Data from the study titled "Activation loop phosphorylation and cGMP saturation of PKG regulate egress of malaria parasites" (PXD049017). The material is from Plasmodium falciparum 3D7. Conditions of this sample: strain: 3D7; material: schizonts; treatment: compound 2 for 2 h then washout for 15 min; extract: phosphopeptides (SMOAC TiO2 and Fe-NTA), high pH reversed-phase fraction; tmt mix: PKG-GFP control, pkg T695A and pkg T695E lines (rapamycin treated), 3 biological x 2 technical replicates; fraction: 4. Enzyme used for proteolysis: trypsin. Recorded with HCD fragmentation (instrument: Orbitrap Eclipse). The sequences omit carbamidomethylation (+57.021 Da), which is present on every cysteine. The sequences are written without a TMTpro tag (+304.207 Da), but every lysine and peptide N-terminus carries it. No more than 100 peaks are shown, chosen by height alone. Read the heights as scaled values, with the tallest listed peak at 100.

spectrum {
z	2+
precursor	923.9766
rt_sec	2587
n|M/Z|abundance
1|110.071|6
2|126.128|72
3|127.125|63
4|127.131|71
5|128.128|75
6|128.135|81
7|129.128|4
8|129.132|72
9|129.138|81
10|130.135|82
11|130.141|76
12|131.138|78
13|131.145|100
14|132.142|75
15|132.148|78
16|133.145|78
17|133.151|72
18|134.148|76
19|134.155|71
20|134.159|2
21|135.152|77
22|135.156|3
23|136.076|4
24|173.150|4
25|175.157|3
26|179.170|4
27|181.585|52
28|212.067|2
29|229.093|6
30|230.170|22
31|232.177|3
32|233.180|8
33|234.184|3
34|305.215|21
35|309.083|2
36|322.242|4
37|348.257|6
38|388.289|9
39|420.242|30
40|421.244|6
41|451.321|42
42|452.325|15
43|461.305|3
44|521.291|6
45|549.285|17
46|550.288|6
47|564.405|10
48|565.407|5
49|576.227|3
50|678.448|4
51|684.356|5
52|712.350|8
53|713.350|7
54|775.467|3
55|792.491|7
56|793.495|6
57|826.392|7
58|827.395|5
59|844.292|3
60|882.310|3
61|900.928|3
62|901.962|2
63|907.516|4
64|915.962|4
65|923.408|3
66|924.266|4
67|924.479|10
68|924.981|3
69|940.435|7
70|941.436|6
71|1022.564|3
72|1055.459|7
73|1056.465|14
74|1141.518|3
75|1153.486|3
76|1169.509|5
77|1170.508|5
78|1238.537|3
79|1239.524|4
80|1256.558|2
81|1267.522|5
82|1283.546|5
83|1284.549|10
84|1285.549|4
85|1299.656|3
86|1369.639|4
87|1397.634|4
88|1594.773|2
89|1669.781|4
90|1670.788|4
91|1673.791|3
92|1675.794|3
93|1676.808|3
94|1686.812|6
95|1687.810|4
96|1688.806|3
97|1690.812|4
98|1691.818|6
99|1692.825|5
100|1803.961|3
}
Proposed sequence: DEYNNDNNIK
Estimated confidence: 0.99
Elemental formula: C66[13C]14H125N17[15N]4O28
Theoretical neutral mass: 1845.9354 Da
Mass error: +1.8 ppm
Explained intensity: 85%
Cleavages seen: 9 of 9
Protein's organism: Plasmodium falciparum
Neutral mass: 1845.939 Da
Peak labels:
y1	451.321
y2	564.405
y3	678.448
y4	792.491
y5	907.516
b1	420.242
b2	549.285
b3	712.350
b4	826.392
b5	940.435
b6	1055.459
b7	1169.509
b8	1283.546
y4-NH3	775.467
a2	521.291
a3	684.356
Y immonium	136.076
cleaved tag	305.215
reporter	126.128
reporter	127.125
reporter	127.131
reporter	128.128
reporter	128.135
reporter	129.128
reporter	129.132
reporter	129.138
reporter	130.135
reporter	130.141
reporter	131.138
reporter	131.145
reporter	132.142
reporter	132.148
reporter	133.145
reporter	133.151
reporter	134.148
reporter	134.155
reporter	134.159
reporter	135.152
reporter	135.156
b1 iso1	421.244
y1 iso1	452.325
b2 iso1	550.288
y2 iso1	565.407
b3 iso1	713.350
y4 iso1	793.495
b4 iso1	827.395
b5 iso1	941.436
b7 iso1	1170.508